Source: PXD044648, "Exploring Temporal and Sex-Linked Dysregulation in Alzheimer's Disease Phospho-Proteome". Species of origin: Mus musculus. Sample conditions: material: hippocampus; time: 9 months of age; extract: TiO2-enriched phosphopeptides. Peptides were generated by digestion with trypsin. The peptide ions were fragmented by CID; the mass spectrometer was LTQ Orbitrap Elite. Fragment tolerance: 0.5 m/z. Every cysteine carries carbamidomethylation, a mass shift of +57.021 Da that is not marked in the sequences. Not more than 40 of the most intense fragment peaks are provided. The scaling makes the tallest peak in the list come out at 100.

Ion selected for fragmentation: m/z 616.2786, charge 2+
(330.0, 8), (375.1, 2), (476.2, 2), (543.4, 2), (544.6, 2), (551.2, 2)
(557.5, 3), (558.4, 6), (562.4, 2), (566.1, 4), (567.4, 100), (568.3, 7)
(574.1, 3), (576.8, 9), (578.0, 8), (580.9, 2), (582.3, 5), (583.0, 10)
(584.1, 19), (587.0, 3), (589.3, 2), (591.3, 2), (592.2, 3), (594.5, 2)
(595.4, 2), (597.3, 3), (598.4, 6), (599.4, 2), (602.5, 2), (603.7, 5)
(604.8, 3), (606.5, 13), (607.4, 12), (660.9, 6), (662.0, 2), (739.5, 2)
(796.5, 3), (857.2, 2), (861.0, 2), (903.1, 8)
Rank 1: (-17.03)-QRAHS(+79.97)VDVEK
Posterior probability: 0.90
Elemental formula: C48H79N16O20P | Theoretical neutral mass: 1230.5394 Da | Precursor mass error: +2.6 ppm | Cleavages seen: 1 of 9 | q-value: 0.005 | From protein: Centriole, cilia and spindle-associated protein (Ccsap, Q8QZT2) | Residues: 218-227 | Protein's organism: Mus musculus | Residues the ladder does not order: Q1-D7, V8-K10
Ion assignments: 375.1 y3, 567.4 precursor-H3PO4++